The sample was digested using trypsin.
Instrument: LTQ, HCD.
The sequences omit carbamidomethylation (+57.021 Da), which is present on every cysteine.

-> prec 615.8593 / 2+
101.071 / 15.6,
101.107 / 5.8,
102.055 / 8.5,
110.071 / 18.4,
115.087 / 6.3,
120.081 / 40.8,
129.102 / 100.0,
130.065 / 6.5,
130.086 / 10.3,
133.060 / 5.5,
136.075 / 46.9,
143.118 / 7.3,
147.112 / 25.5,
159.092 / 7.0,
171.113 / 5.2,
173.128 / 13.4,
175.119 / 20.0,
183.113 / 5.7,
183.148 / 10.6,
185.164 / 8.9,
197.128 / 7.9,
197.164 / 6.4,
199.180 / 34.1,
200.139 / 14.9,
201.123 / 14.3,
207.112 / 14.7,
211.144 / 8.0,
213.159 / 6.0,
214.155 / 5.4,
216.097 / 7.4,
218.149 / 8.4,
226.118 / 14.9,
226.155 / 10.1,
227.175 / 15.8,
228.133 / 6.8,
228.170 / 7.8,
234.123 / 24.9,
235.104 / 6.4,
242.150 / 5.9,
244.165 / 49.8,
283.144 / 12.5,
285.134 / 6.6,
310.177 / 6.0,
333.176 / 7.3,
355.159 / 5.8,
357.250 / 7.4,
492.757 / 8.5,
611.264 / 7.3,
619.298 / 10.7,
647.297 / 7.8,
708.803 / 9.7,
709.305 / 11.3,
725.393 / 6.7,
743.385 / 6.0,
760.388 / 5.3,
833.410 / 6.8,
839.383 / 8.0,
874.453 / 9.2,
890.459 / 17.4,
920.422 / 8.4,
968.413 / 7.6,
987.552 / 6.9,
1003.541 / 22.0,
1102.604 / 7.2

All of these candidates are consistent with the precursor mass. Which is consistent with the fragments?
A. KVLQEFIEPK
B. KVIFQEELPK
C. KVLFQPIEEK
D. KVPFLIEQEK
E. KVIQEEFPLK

B, sequence KVIFQEELPK.

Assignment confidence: very high
Fragment ions:
y1-H2O 129.102
y2 244.165
immonium F 120.081
y1 147.112
y8 1003.541
y7 890.459
immonium Q 101.071
y1-NH3 130.086
y2-H2O 226.155
b7 874.453
immonium E 102.055
b2-NH3 211.144
b2 228.170
y3 357.250
y9 1102.604
b8 987.552
y6-H2O 725.393
y6 743.385
a1 101.107